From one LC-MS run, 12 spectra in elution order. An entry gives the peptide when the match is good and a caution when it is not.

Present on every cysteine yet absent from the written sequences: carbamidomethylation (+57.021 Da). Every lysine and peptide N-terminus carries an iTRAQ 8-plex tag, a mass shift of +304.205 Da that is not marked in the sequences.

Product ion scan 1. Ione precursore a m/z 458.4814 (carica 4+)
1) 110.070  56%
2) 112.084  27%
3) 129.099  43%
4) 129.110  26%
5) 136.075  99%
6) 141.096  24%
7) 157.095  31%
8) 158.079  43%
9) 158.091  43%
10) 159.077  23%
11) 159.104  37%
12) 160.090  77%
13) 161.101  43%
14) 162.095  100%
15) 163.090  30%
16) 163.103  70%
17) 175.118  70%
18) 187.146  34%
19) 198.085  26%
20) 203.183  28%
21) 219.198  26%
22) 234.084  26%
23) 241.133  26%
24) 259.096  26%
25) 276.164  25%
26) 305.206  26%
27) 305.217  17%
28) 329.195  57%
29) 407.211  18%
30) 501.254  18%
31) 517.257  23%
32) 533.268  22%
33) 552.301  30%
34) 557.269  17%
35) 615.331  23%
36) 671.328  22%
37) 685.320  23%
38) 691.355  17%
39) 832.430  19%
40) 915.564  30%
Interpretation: unidentified

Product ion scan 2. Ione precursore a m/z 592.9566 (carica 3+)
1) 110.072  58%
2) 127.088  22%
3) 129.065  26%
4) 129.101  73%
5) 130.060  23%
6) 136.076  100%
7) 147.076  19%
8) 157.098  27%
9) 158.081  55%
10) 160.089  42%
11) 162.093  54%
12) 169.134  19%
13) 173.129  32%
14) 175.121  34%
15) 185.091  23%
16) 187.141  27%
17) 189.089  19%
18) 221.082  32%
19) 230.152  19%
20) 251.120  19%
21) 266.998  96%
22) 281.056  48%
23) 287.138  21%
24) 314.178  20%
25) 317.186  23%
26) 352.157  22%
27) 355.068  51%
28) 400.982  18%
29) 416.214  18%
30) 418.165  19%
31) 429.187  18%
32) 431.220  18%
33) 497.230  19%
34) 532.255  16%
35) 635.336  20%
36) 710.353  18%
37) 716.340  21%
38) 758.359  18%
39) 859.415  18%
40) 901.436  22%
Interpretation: no confident match

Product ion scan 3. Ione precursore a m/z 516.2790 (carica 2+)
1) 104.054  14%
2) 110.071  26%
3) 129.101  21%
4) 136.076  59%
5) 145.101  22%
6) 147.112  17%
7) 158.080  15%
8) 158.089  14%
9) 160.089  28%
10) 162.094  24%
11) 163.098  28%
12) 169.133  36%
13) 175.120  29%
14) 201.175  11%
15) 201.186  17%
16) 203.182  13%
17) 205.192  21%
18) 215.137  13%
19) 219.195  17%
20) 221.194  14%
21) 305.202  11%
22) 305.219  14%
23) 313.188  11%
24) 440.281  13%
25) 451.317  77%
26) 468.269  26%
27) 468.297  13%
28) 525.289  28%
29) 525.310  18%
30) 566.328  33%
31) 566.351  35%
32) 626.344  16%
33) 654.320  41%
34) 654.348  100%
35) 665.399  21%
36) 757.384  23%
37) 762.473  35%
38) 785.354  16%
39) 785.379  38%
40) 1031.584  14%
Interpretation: no peptide assigned

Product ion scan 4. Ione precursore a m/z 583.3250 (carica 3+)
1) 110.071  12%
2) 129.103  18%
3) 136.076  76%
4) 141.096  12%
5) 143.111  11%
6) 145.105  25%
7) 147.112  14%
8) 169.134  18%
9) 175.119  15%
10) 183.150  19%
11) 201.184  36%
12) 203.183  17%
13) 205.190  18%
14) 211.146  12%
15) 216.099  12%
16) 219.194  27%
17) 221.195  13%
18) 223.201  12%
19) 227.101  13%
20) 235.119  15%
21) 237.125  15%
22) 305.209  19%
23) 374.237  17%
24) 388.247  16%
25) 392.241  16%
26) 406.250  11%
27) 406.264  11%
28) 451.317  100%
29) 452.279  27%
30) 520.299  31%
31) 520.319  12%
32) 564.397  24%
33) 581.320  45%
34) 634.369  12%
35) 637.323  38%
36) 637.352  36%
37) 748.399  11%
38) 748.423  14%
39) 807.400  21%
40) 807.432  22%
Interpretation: none found

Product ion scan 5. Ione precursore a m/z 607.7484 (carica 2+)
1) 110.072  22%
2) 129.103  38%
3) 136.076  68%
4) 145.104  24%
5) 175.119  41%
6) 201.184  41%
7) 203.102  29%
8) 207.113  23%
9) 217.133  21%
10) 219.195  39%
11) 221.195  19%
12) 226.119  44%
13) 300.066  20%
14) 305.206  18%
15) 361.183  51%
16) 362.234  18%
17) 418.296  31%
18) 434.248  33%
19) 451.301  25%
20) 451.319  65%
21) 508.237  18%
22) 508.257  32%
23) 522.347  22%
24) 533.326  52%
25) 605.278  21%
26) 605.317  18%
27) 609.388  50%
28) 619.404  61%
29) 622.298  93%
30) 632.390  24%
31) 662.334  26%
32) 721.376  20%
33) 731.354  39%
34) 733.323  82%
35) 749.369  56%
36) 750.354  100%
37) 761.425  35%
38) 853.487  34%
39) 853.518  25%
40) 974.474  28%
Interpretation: no reliable match

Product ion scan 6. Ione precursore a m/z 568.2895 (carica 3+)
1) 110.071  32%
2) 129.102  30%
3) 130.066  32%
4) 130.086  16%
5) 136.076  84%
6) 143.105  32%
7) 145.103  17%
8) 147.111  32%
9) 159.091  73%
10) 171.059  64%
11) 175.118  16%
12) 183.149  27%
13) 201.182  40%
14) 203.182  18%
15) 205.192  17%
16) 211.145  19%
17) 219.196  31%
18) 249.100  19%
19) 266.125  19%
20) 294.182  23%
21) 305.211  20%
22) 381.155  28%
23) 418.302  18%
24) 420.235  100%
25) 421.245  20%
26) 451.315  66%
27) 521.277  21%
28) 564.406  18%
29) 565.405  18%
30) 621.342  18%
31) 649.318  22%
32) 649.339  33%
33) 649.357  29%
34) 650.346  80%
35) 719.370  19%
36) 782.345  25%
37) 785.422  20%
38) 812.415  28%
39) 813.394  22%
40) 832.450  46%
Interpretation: no reliable match

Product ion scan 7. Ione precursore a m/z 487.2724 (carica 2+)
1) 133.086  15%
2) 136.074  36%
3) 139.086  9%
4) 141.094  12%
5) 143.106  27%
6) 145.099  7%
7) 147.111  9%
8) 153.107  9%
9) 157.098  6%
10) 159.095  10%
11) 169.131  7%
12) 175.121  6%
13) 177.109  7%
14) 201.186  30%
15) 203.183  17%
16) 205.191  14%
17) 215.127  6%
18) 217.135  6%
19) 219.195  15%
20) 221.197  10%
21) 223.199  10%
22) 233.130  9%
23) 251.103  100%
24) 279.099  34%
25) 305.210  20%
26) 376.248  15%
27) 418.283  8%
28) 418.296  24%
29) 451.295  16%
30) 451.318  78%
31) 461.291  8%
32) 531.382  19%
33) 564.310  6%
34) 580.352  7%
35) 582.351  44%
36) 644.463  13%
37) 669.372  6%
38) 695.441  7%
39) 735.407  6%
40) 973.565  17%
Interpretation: unidentified

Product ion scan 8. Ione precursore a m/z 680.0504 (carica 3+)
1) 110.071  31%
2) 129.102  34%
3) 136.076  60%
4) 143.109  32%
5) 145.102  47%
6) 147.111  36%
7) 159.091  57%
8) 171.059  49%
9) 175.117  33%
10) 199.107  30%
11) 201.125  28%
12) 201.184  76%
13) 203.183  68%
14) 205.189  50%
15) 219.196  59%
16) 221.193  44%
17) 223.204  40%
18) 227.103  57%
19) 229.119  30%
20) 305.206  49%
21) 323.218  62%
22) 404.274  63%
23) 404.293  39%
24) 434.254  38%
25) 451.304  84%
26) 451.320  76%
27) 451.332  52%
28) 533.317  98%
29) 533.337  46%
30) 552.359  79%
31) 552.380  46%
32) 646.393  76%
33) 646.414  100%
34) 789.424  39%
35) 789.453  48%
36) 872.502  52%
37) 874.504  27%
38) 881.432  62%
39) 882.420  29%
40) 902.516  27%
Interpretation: VELPEVTNNWTK [likely]
Fragment annotation:
1) 110.071  31% (none)
2) 129.102  34% (none)
3) 136.076  60% (none)
4) 143.109  32% (none)
5) 145.102  47% (none)
6) 147.111  36% (none)
7) 159.091  57% (immonium W)
8) 171.059  49% (none)
9) 175.117  33% (none)
10) 199.107  30% (none)
11) 201.125  28% (none)
12) 201.184  76% (none)
13) 203.183  68% (none)
14) 205.189  50% (none)
15) 219.196  59% (none)
16) 221.193  44% (none)
17) 223.204  40% (none)
18) 227.103  57% (none)
19) 229.119  30% (none)
20) 305.206  49% (none)
21) 323.218  62% (none)
22) 404.274  63% (b1)
23) 404.293  39% (none)
24) 434.254  38% (none)
25) 451.304  84% (none)
26) 451.320  76% (y1)
27) 451.332  52% (none)
28) 533.317  98% (b2)
29) 533.337  46% (none)
30) 552.359  79% (y2)
31) 552.380  46% (none)
32) 646.393  76% (none)
33) 646.414  100% (b3)
34) 789.424  39% (none)
35) 789.453  48% (none)
36) 872.502  52% (b5)
37) 874.504  27% (none)
38) 881.432  62% (none)
39) 882.420  29% (none)
40) 902.516  27% (none)

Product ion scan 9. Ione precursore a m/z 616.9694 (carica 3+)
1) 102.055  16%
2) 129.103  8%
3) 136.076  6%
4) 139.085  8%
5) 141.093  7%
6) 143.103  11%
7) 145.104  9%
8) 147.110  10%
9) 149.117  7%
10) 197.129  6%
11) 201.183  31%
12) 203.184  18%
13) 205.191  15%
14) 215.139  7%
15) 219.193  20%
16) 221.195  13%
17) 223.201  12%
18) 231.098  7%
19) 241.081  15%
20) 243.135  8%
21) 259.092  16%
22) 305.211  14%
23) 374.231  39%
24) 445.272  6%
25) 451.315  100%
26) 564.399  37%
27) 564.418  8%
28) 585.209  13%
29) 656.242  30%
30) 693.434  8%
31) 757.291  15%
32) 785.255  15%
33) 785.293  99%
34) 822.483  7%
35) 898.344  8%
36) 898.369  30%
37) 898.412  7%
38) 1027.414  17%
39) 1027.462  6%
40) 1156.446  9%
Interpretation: no reliable match

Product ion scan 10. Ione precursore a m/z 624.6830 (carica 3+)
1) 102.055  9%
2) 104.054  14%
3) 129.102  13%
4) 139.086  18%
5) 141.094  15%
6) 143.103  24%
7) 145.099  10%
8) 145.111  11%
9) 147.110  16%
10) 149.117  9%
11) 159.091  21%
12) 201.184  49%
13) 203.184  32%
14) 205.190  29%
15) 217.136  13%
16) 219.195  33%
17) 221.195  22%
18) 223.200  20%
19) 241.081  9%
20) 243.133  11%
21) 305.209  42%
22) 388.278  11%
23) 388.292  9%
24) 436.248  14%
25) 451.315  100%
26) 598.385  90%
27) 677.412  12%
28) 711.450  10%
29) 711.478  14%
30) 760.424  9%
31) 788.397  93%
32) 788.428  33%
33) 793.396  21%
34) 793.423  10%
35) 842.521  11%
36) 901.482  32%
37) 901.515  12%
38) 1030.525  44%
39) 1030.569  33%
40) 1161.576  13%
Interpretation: unassigned

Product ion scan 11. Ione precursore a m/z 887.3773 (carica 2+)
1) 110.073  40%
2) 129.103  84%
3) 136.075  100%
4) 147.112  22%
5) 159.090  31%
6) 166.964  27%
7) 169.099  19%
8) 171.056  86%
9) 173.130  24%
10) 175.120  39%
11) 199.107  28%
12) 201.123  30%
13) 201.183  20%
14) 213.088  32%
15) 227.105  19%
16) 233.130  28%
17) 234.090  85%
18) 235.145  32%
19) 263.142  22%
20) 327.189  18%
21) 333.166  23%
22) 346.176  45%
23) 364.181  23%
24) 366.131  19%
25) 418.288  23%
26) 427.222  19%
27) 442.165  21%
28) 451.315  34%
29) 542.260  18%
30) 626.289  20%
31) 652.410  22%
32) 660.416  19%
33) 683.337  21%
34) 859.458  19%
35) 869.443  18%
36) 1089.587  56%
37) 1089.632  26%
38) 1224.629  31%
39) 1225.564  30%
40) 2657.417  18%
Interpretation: unknown

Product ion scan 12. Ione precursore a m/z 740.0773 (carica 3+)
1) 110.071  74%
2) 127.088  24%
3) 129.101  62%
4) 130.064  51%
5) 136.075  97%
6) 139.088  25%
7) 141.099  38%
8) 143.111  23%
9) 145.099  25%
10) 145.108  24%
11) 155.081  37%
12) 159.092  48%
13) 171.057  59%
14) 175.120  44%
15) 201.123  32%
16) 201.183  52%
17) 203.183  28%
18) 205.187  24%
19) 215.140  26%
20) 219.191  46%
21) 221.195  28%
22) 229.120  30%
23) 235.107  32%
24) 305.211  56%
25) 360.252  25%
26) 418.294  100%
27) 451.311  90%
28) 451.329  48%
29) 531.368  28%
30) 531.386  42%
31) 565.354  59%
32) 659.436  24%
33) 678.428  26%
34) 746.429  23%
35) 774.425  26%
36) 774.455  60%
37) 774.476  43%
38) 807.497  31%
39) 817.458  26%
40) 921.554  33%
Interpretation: unassigned

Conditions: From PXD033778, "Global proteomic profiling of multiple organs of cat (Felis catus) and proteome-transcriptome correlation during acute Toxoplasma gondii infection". Taxon: Felis catus. Conditions of this sample: time: 7 days post-infection. The proteins underwent trypsin digestion. Instrument | TripleTOF 5600.